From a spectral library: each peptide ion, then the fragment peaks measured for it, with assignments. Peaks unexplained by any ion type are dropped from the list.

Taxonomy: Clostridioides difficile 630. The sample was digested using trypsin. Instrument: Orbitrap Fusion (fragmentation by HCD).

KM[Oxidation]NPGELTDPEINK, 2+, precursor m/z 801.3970
147.112 12 [y1]
212.140 11 [b2-CH4SO]
227.102 22 [int. PE]
244.129 10 [y2-NH3]
261.156 46 [y2]
262.085 8 [int. M[Oxidation]N]
284.125 7 [int. PGE]
326.183 8 [b3-CH4SO]
340.186 10 [int. PEI]
373.154 13 [b3-NH3]
374.238 17 [y3]
455.215 7 [int. DPEI]
583.314 8 [y5-NH3]
600.335 100 [y5]
613.283 21 [int. PGELTD]
673.299 9 [b6]
715.369 7 [y6]
769.398 22 [prec-CH4SO 2+]
929.494 14 [y8]
1002.457 21 [b9]
1115.553 10 [y10]
1164.559 17 [b11-CH4SO]
1212.606 25 [y11]
1228.552 7 [b11]
1326.665 12 [y12]
Match probability: 99%

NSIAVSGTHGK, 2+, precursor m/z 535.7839
174.087 21 [a2]
202.082 27 [b2]
297.155 29 [b3-H2O]
315.165 36 [b3]
341.192 18 [y3]
386.205 18 [b4]
586.295 46 [y6]
685.361 47 [y7]
756.398 100 [y8]
Match probability: 99%

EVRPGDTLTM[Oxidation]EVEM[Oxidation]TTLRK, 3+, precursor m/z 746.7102
201.122 18 [a2]
249.090 17 [int. TM[Oxidation]]
277.086 24 [int. M[Oxidation]E]
303.214 17 [y2]
378.132 17 [int. TM[Oxidation]E]
385.219 28 [b3]
476.250 24 [b9-H2O 2+]
485.252 19 [b9 2+]
517.345 23 [y4]
618.399 30 [y5]
654.326 60 [b6]
701.431 56 [y6-CH4SO]
737.355 39 [b13 2+]
755.370 66 [b7]
765.432 31 [y6]
830.476 100 [y7-CH4SO]
868.455 82 [b8]
894.475 76 [y7]
929.543 44 [y8-CH4SO]
951.497 36 [b9-H2O]
969.504 46 [b9]
993.534 40 [y8]
1058.591 28 [y9-CH4SO]
1122.588 23 [y9]
1181.580 27 [b11-CH4SO]
1245.580 28 [b11]
Match probability: 99%

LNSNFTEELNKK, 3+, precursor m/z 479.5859
147.114 47 [y1]
200.139 33 [a2]
211.107 32 [b2-NH3]
228.135 100 [b2]
275.207 20 [y2]
315.170 21 [b3]
389.250 27 [y3]
429.209 21 [b4]
502.335 32 [y4]
631.376 38 [y5]
760.415 66 [y6]
861.467 64 [y7]
1008.538 30 [y8]
Match probability: 99%

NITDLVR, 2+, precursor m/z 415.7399
158.093 5 [y1-NH3]
175.119 54 [y1]
185.164 11 [int. LV-CO]
200.139 100 [a2]
213.159 7 [int. LV]
217.081 10 [int. TD]
228.134 5 [b2]
257.160 15 [y2-NH3]
274.187 11 [y2]
330.165 17 [int. ITD]
370.245 6 [y3-NH3]
387.272 65 [y3]
502.299 33 [y4]
603.346 92 [y5]
Match probability: 98%

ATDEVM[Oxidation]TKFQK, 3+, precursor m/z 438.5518
145.097 100 [a2]
147.113 81 [y1]
155.081 20 [b2-H2O]
173.092 34 [b2]
258.143 41 [y2-NH3]
275.171 27 [y2]
344.146 27 [int. DEV]
346.125 29 [int. TDE]
367.714 22 [y6-CH4SO 2+]
399.713 29 [y6 2+]
422.240 60 [y3]
550.338 30 [y4]
651.381 57 [y5]
734.423 79 [y6-CH4SO]
798.417 57 [y6]
833.493 31 [y7-CH4SO]
897.490 20 [y7]
Match probability: 99%